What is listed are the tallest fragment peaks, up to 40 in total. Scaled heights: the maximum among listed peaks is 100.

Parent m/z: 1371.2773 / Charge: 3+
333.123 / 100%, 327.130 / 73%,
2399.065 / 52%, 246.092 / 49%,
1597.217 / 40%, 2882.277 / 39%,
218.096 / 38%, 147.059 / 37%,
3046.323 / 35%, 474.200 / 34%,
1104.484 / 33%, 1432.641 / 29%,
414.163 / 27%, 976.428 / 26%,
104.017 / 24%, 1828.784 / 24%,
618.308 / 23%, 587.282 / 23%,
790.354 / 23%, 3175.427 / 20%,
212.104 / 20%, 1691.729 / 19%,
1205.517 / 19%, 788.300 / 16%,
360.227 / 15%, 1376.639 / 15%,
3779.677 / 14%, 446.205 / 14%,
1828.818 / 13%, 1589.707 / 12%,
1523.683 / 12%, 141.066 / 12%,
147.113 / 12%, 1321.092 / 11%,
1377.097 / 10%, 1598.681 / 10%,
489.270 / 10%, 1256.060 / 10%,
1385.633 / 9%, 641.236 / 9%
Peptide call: not identified
Precursor neutral mass: 4110.810 Da

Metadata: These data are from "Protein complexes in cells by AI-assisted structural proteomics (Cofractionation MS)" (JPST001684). Source organism: Bacillus subtilis subsp. subtilis str. 168. Sample conditions: strain: 168. Protein cleavage by trypsin. MS/MS acquired on Q Exactive.